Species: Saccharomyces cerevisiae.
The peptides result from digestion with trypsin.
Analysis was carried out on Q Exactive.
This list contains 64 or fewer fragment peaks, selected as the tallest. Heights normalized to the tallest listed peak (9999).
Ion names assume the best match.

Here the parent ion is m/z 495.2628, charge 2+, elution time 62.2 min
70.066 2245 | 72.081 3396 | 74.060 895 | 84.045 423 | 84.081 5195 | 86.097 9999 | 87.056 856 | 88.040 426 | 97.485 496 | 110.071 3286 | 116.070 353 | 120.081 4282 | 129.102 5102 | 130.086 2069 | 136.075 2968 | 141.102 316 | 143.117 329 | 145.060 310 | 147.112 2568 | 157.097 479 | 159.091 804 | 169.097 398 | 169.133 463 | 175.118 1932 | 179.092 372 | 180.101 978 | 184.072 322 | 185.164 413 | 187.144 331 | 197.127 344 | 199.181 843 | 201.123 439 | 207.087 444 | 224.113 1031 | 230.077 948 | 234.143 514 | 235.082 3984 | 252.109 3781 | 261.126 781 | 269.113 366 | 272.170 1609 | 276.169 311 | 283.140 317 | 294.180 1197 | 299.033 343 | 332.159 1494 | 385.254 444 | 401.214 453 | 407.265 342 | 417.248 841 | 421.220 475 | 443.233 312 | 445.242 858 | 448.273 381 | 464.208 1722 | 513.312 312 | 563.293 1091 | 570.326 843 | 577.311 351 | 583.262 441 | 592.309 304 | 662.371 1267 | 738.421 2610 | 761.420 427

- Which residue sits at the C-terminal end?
  Lysine [K].

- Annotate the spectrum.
  147.112 y1 +K | 294.180 y2 +F | 407.265 y3 +L | 570.326 y4 +Y | 738.421 y6 +PA | 252.109 b2 +NH | 583.262 b5 +PAY | 129.102 y1-H2O | 130.086 y1-NH3 | 276.169 y2-H2O | 235.082 b2-NH3 | 87.056 a1 | 224.113 a2 | 141.102 int(PA-CO) | 169.097 int(PA) | 332.159 int(PAY) | 445.242 int(PAYL) | 592.309 int(PAYLF) | 70.066 P immonium | 84.081 K-NH3 immonium | 86.097 L/I immonium | 110.071 H immonium | 120.081 F immonium | 136.075 Y immonium

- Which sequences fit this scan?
  NHPAYLFK (near certain)

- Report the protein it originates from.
  Nucleoporin POM34 (POM34, Q12445), residues 210 to 217.

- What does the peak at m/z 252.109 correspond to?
  That peak, m/z 252.109, is b2: the first 2 residues (NH), charge 1+.